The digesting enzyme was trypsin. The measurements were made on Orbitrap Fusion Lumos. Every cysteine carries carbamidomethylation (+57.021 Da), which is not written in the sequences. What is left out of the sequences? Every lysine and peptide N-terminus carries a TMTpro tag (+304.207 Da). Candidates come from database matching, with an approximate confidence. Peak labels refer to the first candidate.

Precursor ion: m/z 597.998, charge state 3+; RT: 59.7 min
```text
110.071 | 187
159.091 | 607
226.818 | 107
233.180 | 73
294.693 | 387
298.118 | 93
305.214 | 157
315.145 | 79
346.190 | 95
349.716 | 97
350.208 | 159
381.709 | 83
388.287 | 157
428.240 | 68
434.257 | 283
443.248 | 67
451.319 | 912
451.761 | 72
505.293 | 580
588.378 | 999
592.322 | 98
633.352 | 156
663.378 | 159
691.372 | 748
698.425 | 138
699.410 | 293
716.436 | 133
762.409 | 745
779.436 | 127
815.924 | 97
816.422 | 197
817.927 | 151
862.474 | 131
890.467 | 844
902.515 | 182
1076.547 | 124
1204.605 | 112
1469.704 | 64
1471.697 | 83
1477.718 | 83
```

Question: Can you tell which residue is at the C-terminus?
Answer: Lysine (K).

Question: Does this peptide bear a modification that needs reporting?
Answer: No, none.

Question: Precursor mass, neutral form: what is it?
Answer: First m/z − 1.00728, then × 3: 1790.972 Da.

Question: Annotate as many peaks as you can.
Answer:
mz,ion
588.378,y2+
451.319,y1+
890.467,b5+
691.372,b3+
762.409,b4+
159.091,imm(W)
505.293,b2+
294.693,y2++
699.410,y3-NH3+
434.257,b1+
110.071,imm(H)
902.515,y4+
350.208,y3-NH3++
663.378,a3+
305.214,tag ion
698.425,y3-H2O+
716.436,y3+
862.474,a5+
1076.547,b6+
1204.605,b7+
592.322,parent-NH3+++
315.145,internal QW
451.761,y4++
443.248,y4-NH3++

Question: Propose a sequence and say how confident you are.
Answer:
1. EAWAQWQHK, confident

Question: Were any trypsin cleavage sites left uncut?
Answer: No, none.